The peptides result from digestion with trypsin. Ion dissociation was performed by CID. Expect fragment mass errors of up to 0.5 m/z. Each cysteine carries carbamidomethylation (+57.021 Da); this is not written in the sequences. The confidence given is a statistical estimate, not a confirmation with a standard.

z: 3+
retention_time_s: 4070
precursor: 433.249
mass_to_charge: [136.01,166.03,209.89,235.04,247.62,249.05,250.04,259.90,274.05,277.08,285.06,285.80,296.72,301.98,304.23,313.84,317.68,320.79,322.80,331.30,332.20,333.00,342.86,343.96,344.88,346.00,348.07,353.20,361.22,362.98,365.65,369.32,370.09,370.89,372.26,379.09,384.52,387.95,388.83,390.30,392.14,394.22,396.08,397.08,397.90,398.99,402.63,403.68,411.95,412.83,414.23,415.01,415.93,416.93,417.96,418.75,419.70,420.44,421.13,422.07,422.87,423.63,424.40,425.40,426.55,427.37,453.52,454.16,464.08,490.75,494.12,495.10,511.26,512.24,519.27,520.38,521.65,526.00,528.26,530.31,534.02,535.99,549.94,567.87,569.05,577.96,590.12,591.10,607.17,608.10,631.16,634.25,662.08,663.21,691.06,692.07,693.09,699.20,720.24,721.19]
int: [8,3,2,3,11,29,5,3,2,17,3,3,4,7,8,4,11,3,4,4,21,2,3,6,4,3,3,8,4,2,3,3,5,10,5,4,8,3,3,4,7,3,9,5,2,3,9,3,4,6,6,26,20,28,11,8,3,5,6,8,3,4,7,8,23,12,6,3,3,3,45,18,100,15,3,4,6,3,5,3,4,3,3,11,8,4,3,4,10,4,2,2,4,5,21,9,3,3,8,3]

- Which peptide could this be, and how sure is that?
  YLDWILPHIK (prob. 99%)

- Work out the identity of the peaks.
  y4++ at 247.62 | a2 at 249.05 | b2 at 277.08 | y5++ at 304.23 | b6++ at 402.63 | y4 at 494.12 | y4 isotope at 495.10 | y8++ at 511.26 | y9++ at 567.87 | y5 at 607.17 | y5 isotope at 608.10 | b5 at 691.06 | b5 isotope at 692.07 | y6 at 720.24 | y6 isotope at 721.19